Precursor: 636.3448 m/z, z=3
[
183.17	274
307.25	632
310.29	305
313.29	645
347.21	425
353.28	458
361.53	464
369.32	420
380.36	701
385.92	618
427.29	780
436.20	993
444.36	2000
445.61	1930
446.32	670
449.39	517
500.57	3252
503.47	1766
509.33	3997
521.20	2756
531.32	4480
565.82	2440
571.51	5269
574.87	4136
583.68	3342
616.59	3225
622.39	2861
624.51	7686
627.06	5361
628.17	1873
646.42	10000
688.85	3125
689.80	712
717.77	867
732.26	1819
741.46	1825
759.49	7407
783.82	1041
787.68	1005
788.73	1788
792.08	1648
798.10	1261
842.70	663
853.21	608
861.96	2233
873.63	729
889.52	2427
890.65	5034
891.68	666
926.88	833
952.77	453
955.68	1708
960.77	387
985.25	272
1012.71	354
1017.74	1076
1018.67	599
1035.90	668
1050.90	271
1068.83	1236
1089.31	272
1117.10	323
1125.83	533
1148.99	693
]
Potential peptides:
#1 LGK[Label:13C(6)15N(2)]PVITATQMLDSMQR[Label:13C(6)15N(4)] (0.99)
PTMs: a heavy SILAC label on K3 and a heavy SILAC label on R17; Chemical formula: C68[13C]12H141N17[15N]6O25S2; Monoisotopic mass: 1906.0135 Da; Mass error: -0.5 ppm; Bonds covered: 11 of 16; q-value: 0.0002; Stretches of unproven order: L1-K3, P4-V5, T7-A8, T9-Q10
Explained peaks: 307.25 = b3; 313.29 = y2; 380.36 = y6++; 385.92 = b8-H2O++; 427.29 = y3-NH3; 444.36 = y3; 500.57 = b10-H2O++; 503.47 = b5; 509.33 = b10++; 531.32 = y4; 574.87 = b11++; 616.59 = b6; 646.42 = y5; 688.85 = b13++; 741.46 = y6-H2O; 759.49 = y6; 788.73 = b8; 792.08 = y14-H2O++; 798.10 = b15++; 853.21 = b16-H2O++; 861.96 = b16++; 890.65 = y7; 891.68 = y7 isotope; 1017.74 = b10

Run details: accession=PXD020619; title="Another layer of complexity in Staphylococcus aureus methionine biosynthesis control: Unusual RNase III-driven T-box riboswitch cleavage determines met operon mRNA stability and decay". Source species: Staphylococcus aureus subsp. aureus str. Newman. Cleaved with trypsin. The fragment scans are low resolution (about ±0.5 m/z).